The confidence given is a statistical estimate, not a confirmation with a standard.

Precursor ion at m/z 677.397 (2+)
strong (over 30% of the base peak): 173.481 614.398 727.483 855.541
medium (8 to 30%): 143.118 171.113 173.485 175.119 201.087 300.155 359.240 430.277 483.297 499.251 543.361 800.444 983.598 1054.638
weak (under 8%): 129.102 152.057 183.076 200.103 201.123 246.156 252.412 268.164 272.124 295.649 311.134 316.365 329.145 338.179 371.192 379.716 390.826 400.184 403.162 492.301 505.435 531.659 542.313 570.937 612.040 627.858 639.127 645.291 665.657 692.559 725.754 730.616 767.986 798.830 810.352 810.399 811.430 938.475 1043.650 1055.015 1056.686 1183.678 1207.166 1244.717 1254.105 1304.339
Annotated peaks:
143.118 → a2
171.113 → b2
175.119 → y1
183.076 → int. AE-H2O
200.103 → int. AQ
201.087 → int. AE
246.156 → y2
272.124 → int. AEA
300.155 → b3
311.134 → int. EAQ-H2O
329.145 → int. EAQ
359.240 → y3
371.192 → b4
400.184 → int. AEAQ
430.277 → y4
492.301 → y9^2
499.251 → b5
543.361 → y5
614.398 → y6
627.858 → y12^2
727.483 → y7
811.430 → b8
855.541 → y8
983.598 → y9
1054.638 → y10
1183.678 → y11
Ranking:
1. VAEAQQLALALAR (confident, 99%)
Modified residues: none
Formula: C59H104N18O18
Theoretical neutral mass: 1352.7776 Da
Backbone bonds with an ion: 12 of 12
Precursor neutral mass: 1352.779 Da
Order not shown by the fragments: none

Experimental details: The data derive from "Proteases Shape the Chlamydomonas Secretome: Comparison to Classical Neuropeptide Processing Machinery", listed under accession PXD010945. This one is from Chlamydomonas reinhardtii. Sample details: material: soluble secretome of mating gametes; extract: SDS-PAGE gel slice, tryptic digest. The proteins had been digested by trypsin. The spectra come from Orbitrap Fusion, and fragmentation was by HCD.